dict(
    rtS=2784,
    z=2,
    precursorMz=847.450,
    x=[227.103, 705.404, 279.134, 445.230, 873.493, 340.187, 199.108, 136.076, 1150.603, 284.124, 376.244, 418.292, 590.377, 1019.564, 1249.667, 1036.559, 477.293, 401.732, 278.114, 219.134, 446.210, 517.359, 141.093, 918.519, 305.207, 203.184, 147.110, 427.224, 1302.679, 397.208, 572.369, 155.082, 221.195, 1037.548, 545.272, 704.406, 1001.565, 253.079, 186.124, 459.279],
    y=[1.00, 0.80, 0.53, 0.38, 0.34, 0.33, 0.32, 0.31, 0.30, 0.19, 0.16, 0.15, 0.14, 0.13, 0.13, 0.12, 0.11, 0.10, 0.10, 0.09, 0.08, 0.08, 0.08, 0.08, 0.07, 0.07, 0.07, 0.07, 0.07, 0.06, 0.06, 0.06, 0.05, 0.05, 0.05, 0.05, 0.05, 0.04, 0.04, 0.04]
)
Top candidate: (itraq8)-ATIDPAYNVPELS
P(correct): 99%
Modifications: an iTRAQ 8-plex tag on the N-terminus
Calculated monoisotopic mass: 1692.8877 Da
Intensity explained: 73%
Backbone bonds with an ion: 9 of 12
Precursor neutral mass: 1692.885 Da
Fragment assignments: imm. Y 136.076, internal PE-CO 199.108, y2 219.134, internal PE 227.103, internal YN 278.114, internal DPA 284.124, internal PEL 340.187, b1 376.244, internal IDPA 397.208, y4-H2O 427.224, y4 445.230, b2-H2O 459.279, b2 477.293, internal PAYNV 545.272, b3-H2O 572.369, b3 590.377, b4 705.404, b6 873.493, b7 1036.559, b8 1150.603, b9 1249.667

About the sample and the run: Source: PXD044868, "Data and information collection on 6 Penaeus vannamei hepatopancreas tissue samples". Derived from Penaeus vannamei. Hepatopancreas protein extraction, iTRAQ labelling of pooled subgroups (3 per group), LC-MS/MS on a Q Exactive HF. The sample: material: hepatopancreas; treatment: white spot syndrome virus infection; time: 12 h post infection. Enzymatic digestion was performed using trypsin. Run on Q Exactive HF.